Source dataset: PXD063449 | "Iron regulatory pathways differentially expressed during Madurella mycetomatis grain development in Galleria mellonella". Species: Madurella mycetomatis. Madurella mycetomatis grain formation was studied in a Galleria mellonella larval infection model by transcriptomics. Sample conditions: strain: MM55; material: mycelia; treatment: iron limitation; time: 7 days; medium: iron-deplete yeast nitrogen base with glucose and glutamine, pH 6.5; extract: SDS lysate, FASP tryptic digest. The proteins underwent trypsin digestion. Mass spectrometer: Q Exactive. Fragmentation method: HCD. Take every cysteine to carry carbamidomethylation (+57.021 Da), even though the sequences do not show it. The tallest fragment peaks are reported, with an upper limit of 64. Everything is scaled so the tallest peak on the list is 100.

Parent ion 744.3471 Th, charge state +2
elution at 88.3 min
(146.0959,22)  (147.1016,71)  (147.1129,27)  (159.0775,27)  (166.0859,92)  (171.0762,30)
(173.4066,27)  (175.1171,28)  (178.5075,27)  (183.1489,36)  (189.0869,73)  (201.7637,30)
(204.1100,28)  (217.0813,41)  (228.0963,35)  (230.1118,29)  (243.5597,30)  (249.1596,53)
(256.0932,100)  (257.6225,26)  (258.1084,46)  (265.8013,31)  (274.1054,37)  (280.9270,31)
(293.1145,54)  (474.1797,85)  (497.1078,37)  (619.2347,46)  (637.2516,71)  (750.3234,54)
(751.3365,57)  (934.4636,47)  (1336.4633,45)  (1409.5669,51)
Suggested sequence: DTGAEYIVESTGVF - 90%
Formula: C66H98N14O25
Calculated monoisotopic mass: 1486.6828 Da
Precursor error: -2.1 ppm
Matched intensity: 44%
Backbone bonds with an ion: 6 of 13
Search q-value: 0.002
Protein: Glyceraldehyde-3-phosphate dehydrogenase (MMYC01_202119, G0Z838)
Protein positions: 88-101
Species: Madurella mycetomatis
Precursor neutral mass: 1486.680 Da
Peptide ends: one end was not made by the enzyme
Peaks accounted for: b3-H2O at 256.0932 | y1 at 166.0859 | b5 at 474.1797 | a2 at 189.0869 | b6 at 637.2516 | b7 at 750.3234 | b6-H2O at 619.2347 | int(GAE) at 258.1084 | b2 at 217.0813 | b3 at 274.1054 | int(TGA) at 230.1118